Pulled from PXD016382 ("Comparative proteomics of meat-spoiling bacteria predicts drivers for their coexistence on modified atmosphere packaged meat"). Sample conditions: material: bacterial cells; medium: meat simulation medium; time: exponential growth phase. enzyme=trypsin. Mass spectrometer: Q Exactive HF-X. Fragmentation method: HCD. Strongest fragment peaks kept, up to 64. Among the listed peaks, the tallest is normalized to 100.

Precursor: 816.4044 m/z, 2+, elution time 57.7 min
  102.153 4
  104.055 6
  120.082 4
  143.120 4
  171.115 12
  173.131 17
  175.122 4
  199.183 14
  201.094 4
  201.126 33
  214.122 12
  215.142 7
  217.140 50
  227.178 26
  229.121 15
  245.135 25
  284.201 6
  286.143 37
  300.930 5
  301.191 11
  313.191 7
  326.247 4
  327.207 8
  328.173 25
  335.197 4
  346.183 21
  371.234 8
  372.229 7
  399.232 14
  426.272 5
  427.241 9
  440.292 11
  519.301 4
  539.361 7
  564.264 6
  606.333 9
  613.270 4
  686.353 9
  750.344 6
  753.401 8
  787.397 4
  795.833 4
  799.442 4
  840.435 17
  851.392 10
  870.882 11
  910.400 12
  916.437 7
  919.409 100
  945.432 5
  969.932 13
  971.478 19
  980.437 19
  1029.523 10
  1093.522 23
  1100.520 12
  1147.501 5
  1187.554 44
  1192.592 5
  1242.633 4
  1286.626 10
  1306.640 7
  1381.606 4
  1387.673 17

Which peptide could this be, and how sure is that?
{"MITVSEMSFSFAGPK": 0.99}

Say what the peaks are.
a2 at 217.14, y11 at 1187.55, b2 at 245.14, b3-H2O at 328.17, b3 at 346.18, y9 at 971.48, y8 at 840.44, y13 at 1387.67, y10 at 1100.52, y3 at 301.19, y12 at 1286.63, y6 at 606.33, b4-H2O at 427.24, y7 at 753.40, y4 at 372.23, imm M at 104.06, y5 at 519.30, imm F at 120.08

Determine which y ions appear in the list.
y3, y4, y5, y6, y7, y8, y9, y10, y11, y12 and y13.

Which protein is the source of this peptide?
ATP-binding cassette domain-containing protein (KII88_06350, A0AB35G047, Leuconostoc gelidum), residues 1 to 15 (other genes whose proteins hold it: 1).

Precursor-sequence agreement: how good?
The calculated m/z is 816.3940, so the error is +12.7 ppm.